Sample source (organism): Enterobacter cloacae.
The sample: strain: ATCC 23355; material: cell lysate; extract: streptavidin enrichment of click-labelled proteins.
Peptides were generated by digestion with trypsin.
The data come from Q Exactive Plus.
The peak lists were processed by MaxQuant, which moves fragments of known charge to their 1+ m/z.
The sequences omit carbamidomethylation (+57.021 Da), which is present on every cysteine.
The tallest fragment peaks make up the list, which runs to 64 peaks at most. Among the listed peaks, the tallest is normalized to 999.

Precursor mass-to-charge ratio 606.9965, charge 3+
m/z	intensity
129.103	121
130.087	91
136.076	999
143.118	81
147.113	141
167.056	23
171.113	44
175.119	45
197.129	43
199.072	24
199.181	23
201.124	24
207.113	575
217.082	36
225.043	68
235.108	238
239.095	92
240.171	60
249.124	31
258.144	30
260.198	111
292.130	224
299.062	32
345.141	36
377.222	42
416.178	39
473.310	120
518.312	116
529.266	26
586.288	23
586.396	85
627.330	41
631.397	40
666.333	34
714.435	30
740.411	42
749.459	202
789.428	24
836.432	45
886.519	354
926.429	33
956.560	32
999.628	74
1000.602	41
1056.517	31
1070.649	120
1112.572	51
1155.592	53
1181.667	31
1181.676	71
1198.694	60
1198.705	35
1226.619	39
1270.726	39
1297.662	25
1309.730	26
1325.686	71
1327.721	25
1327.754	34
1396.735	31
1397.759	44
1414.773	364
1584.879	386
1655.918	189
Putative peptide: YAGLSEQALHYIGGVIK
Match confidence: firm, 99%
Modifications: none; Error: +0.0 ppm; Intensity explained: 75%; Bond coverage: 12 of 16; Neutral mass: 1817.968 Da
Interpreted peaks: 129.103 y1-H2O | 130.087 y1-NH3 | 136.076 Imm-Y | 143.118 internal-GL-CO | 147.113 y1 | 171.113 internal-GL | 199.072 internal-SE-H2O | 201.124 internal-LS | 207.113 a2 | 217.082 internal-SE | 235.108 b2 | 258.144 internal-GLS | 260.198 y2 | 292.130 b3 | 345.141 internal-SEQ | 416.178 internal-SEQA | 473.310 y5 | 586.396 y6 | 749.459 y7 | 886.519 y8 | 1070.649 y10 | 1181.667 y11-NH3 | 1198.694 y11 | 1309.730 y12-H2O | 1397.759 y13-NH3 | 1414.773 y13 | 1584.879 y15 | 1655.918 y16